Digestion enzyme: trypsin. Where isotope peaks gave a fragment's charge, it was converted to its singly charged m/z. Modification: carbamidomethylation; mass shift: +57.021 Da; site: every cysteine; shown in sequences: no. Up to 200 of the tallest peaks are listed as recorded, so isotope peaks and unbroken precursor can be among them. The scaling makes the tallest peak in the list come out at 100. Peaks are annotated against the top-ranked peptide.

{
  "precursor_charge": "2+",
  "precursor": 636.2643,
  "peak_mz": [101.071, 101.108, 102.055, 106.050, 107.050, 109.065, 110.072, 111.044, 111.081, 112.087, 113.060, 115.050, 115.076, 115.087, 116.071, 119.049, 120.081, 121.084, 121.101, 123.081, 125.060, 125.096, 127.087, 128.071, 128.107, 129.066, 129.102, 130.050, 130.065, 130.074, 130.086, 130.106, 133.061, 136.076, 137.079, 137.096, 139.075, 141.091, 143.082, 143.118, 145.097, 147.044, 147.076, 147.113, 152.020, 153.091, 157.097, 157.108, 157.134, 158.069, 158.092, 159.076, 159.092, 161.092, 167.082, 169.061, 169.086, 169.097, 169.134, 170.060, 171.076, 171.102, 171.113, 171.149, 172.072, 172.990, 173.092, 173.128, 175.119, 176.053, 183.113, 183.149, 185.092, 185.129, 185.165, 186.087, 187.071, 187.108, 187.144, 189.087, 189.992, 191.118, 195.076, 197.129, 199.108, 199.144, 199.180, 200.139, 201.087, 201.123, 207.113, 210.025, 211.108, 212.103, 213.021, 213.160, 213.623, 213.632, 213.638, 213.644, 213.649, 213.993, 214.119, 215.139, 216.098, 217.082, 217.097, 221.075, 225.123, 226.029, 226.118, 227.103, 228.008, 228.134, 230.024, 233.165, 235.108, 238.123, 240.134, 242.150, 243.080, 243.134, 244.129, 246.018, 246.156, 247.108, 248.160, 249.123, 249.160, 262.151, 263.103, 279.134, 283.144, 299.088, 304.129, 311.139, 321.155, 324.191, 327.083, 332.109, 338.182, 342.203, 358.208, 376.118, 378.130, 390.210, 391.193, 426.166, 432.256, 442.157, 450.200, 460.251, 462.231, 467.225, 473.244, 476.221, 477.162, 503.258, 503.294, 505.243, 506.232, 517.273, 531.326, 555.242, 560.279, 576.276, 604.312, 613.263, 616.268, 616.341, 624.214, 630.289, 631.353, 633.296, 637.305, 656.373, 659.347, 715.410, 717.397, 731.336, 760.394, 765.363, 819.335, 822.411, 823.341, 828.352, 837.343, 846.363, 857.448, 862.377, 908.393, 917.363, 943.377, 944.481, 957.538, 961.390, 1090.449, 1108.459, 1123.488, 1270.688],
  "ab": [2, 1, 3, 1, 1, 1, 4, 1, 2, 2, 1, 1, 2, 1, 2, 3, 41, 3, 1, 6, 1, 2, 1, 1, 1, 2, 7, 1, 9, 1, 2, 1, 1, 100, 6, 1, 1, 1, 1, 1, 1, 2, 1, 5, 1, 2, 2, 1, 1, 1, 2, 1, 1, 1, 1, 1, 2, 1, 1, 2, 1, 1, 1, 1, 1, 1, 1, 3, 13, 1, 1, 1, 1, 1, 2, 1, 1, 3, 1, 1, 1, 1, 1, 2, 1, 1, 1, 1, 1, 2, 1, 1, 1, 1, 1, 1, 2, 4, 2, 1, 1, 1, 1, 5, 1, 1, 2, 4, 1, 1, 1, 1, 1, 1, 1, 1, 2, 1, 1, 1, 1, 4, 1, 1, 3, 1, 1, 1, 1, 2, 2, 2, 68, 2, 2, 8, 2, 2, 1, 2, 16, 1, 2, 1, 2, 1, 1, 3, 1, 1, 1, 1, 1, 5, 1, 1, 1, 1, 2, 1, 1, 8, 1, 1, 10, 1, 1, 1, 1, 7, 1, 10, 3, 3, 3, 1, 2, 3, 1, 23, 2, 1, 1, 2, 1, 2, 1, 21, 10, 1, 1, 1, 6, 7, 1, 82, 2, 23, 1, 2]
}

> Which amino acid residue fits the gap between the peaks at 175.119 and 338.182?
Difference 163.063, in line with tyrosine (Y) (residue mass 163.063).

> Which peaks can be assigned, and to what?
y1: 175.119
y2: 338.182
y3: 467.225
y4: 630.289
y5: 731.336
y6: 846.363
y7: 961.390
y8: 1108.459
b2: 311.139
b3: 426.166
y1-H2O: 157.108
y1-NH3: 158.092
y2-NH3: 321.155
y3-NH3: 450.200
y4-NH3: 613.263
y6-H2O: 828.352
y7-H2O: 943.377
y8-H2O: 1090.449
a2: 283.144
internal-DT-CO: 189.087
internal-DT: 217.082
internal-FD-CO: 235.108
internal-FD: 263.103
internal-DDT: 332.109
internal-FDD: 378.130
imm. E: 102.055
imm. R-NH3: 112.087
imm. F: 120.081
imm. Y: 136.076
imm. F iso1: 121.084
imm. Y iso1: 137.079

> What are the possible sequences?
YFDDTYEYR, probability 99%